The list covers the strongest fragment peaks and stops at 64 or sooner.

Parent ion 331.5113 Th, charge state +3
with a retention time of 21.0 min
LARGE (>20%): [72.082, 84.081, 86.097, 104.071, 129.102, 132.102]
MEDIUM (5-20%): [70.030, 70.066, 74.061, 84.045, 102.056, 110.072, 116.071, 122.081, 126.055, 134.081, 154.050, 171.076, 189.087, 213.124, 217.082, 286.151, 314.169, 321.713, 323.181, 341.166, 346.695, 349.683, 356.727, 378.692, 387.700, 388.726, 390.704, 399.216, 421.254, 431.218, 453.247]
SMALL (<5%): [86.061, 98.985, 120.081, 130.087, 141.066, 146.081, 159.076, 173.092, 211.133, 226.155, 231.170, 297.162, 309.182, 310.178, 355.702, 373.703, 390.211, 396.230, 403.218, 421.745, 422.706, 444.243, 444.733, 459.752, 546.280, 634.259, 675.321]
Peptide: SERNM[Oxidation]KVL, firm, 99%
Molecular formula: C40H73N13O14S | Theoretical neutral mass: 991.5121 Da | Error: +0.0 ppm | Share of listed intensity explained: 51% | Bonds covered: 5 of 7 | Protein match: Peptidyl-prolyl cis-trans isomerase B (PPIB, P23284) | Taxon: Homo sapiens | Observed mass: 991.512 Da | Residues whose order the peaks leave open: R3-M5
Marked peaks:
y1 +L: 132.102
y2 +V: 231.170
y6²⁺: 388.726
y7²⁺ +E: 453.247
b2 +SE: 217.082
b5 +RNM[Oxidation]: 634.259
b7²⁺ +KV: 431.218
y6-CH4SO²⁺: 356.727
y7-H2O²⁺: 444.243
y7-NH3²⁺: 444.733
b7-NH3²⁺: 422.706
a2: 189.087
precursor-CH4SO³⁺: 310.178
int ER: 286.151
int RNM[Oxidation]K: 546.280
V immonium: 72.082
E-H2O immonium: 84.045
K-NH3 immonium: 84.081
L/I immonium: 86.097
E immonium: 102.056

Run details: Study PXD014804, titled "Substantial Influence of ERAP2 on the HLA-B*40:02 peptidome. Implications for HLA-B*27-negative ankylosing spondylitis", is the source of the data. Species: Homo sapiens. Enzyme field: none; sample not digested. Acquired on Q Exactive with HCD.